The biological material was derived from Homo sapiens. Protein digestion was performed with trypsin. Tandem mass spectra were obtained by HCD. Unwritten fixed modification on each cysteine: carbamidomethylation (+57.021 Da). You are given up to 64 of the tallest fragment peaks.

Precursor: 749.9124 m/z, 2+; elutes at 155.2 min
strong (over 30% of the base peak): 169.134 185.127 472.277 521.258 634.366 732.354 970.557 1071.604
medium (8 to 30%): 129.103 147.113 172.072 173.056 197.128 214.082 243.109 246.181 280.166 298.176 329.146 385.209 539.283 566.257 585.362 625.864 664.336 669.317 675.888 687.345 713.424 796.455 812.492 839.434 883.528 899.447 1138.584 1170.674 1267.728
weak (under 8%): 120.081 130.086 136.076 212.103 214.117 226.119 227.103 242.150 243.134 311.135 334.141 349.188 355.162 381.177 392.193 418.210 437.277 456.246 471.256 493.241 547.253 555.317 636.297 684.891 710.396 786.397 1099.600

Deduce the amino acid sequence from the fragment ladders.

The 2+ precursor at m/z 749.9124 corresponds to a neutral mass of 1497.810 Da.

Here is the y series, read from the C-terminus and starting from water plus a proton (19.018):
y1 147.113: +128.095 = K
y2 246.181: +99.068 = V
y4 472.277: +226.096 = a gap, perhaps E + P
y5 585.362: +113.085 = L/I
y6 713.424: +128.062 = Q
y7 812.492: +99.068 = V
y8 883.528: +71.036 = A
y9 970.557: +87.029 = S
y10 1071.604: +101.047 = T
y11 1170.674: +99.070 = V
y12 1267.728: +97.054 = P
MH+ minus the last y ion: 231.09 = an unread stretch

The b ladder begins at 1.007 (a proton) and is read from the N-terminus:
b(n) 329.146: +328.139 = an unread stretch
b(n) 786.397: +457.251 = an unread stretch

Sequence with mass gaps: [gap 231.09]PVTSAVQL[gap 226.096]VK. Read L as L or I.

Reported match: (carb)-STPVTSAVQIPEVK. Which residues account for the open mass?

(carb)-ST weighs 231.086, for the gap of 231.09.
PE weighs 226.095, for the gap of 226.096.
Peptide mass: 1497.804 Da (calculated).

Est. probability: 99%
What each peak is: 147.11 (y1), 246.18 (y2), 472.28 (y4), 585.36 (y5), 713.42 (y6), 812.49 (y7), 883.53 (y8), 970.56 (y9), 1071.60 (y10), 1170.67 (y11), 1267.73 (y12), 634.37 (y12^2+), 684.89 (y13^2+), 329.15 (b3), 786.40 (b8), 129.10 (y1-18), 130.09 (y1-17), 675.89 (y13-18^2+), 214.08 (b2-18), 311.14 (b3-18), 669.32 (b7-18), 169.13 (int(PV-28)), 197.13 (int(PV)), 227.10 (int(PE)), 242.15 (int(QI)), 280.17 (int(TPV-18)), 298.18 (int(TPV)), 385.21 (int(PVTS)), 456.25 (int(PVTSA)), 555.32 (int(PVTSAV))